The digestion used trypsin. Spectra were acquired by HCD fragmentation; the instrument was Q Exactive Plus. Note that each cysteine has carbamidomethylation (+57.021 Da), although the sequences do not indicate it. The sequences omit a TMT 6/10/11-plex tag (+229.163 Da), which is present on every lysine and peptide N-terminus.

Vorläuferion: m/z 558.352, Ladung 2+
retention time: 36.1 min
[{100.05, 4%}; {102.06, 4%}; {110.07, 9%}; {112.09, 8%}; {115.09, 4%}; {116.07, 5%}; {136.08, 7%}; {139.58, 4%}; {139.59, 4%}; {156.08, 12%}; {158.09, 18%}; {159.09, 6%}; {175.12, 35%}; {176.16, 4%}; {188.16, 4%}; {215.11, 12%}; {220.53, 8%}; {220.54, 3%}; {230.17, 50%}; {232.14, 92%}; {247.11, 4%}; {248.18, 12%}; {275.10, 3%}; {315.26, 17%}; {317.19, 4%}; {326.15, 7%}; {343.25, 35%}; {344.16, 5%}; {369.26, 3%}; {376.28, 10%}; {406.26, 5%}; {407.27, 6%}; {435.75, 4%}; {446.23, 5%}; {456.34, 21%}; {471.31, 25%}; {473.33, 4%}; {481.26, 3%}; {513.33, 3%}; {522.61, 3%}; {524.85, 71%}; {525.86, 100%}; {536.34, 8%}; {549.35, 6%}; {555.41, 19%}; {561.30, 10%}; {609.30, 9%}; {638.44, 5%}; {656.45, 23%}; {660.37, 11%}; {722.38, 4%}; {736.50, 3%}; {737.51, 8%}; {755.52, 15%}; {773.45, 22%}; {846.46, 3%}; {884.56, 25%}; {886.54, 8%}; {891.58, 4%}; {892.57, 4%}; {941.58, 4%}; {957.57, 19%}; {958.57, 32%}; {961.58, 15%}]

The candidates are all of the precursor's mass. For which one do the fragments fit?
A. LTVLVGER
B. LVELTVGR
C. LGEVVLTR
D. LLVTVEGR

Candidate D, LLVTVEGR. Matching b and y ions: 6 for A, 6 for B, 4 for C and 12 for D.

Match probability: 99%
Explained peaks:
* 102.06 = imm(E)
* 112.09 = imm(R-NH3)
* 158.09 = y1-NH3
* 175.12 = y1
* 215.11 = y2-NH3
* 230.17 = intact tag
* 232.14 = y2
* 315.26 = a1
* 343.25 = b1
* 344.16 = y3-NH3
* 456.34 = b2
* 549.35 = parent-H2O++
* 555.41 = b3
* 561.30 = y5
* 638.44 = b4-H2O
* 656.45 = b4
* 660.37 = y6
* 737.51 = b5-H2O
* 755.52 = b5
* 773.45 = y7
* 884.56 = b6
* 941.58 = b7